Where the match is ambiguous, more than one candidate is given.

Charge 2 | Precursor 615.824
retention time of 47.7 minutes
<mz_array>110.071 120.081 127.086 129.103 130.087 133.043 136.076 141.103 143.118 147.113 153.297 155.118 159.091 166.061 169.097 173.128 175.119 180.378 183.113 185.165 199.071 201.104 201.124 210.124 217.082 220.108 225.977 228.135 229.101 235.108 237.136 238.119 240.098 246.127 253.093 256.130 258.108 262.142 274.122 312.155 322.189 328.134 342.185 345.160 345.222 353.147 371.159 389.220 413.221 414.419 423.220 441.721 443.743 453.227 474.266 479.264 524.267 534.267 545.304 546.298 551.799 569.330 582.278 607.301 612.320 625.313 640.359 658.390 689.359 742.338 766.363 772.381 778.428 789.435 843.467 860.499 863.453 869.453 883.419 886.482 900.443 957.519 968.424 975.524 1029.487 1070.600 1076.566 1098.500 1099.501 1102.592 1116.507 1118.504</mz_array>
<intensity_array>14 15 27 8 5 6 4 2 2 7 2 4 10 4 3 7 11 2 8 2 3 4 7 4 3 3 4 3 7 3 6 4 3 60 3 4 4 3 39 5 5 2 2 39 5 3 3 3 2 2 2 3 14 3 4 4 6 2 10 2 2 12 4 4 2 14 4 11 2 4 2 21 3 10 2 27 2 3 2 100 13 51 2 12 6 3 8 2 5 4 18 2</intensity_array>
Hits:
- C[+57.0215]LAPMLAEAVR (prob. 90%)
Chemical formula: C52H91N15O15S2; Calculated mass: 1229.6260 Da; Intensity explained: 50%; Cleavages seen: 9 of 10; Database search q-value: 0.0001; Observed mass: 1229.633 Da
Peak assignments:
a(1)	133.043
internal AP-28	141.103
internal AP	169.097
y(1)	175.119
internal PM-28	201.104
internal PM	229.101
a(2)	246.127
b(2)	274.122
internal PML	342.185
b(3)	345.160
y(3)	345.222
internal LAPM	413.221
y(8)(2+)	443.743
y(4)	474.266
y(9)(2+)	479.264
y(5)	545.304
precursor-17(2+)	607.301
y(6)	658.390
y(7)	789.435
y(8)-17	869.453
y(8)	886.482
y(9)	957.519
y(10)	1070.600

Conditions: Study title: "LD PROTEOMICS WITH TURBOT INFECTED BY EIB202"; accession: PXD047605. The sample analysed here came from Scophthalmus maximus. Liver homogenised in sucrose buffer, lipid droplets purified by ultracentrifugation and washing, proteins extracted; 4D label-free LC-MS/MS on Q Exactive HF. Sample conditions: material: liver lipid droplets; time: 48 hours post-injection; treatment: PBS injection (control). Proteolysis: trypsin. Mass spectrometer Q Exactive HF, fragmentation HCD.